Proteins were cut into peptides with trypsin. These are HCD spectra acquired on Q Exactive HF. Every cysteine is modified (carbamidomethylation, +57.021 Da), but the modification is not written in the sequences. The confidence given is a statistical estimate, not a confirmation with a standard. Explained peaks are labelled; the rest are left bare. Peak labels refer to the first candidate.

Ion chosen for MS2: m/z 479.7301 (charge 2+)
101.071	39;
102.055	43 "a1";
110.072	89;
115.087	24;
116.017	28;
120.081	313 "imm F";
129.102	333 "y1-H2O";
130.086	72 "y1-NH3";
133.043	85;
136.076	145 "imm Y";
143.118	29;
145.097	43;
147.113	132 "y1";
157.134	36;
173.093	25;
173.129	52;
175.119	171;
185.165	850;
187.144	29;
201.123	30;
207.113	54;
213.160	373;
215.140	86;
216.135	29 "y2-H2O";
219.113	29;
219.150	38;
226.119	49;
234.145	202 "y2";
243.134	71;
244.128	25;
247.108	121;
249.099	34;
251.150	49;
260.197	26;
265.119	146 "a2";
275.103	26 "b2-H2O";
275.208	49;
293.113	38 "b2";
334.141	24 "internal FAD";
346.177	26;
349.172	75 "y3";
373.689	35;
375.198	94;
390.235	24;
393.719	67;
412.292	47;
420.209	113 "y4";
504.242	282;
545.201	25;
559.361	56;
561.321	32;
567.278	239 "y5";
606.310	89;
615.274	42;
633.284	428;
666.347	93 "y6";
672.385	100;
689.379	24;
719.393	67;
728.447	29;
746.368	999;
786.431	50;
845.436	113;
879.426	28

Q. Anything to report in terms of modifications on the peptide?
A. No, nothing to report.

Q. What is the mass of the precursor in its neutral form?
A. The value is 957.446 Da, the product of (m/z − 1.00728) and 2.

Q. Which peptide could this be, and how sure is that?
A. EYVFADSK [99%]
Likely also present: LVIEEAER [z=2] - 175.119 is y1; 213.160 is b2; 375.198 is y3; 504.242 is y4; 633.284 is y5; 746.368 is y6; 845.436 is y7